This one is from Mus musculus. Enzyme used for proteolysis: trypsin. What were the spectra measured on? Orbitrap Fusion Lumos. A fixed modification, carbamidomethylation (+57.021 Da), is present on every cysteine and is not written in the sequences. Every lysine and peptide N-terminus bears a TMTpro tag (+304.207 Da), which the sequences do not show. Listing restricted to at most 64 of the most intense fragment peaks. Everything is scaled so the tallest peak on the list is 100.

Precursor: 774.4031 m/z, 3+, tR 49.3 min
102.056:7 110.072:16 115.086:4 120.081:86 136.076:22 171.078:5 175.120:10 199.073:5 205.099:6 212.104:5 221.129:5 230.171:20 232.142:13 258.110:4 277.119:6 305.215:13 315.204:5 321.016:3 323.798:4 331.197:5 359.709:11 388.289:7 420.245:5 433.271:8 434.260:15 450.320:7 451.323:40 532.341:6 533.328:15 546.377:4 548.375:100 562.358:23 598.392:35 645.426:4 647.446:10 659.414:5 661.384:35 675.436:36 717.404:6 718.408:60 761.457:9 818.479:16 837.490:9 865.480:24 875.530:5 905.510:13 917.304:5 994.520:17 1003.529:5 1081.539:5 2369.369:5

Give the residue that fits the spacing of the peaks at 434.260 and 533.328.
The gap comes to 99.068. The residue that fits is valine (V), residue mass 99.068.

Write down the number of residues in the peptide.
15 residues.

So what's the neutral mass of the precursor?
2320.187 Da [(m/z − 1.00728) × 3].

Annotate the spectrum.
451.32: y1
598.39: y2
761.46: y3
818.48: y4
905.51: y5
434.26: b1
533.33: b2
661.38: b3
718.41: b4
865.48: b5
994.52: b6
205.10: GF internal
277.12: FE internal
102.06: immonium E
120.08: immonium F
136.08: immonium Y
305.22: intact tag

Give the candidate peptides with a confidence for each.
EVQGFESSTFSGYFK
Confidence: 99%

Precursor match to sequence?
From the calculated m/z, 774.4030, an error of +0.1 ppm follows.

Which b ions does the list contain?
b1, b2, b3, b4, b5 and b6.

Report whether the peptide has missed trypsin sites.
None present.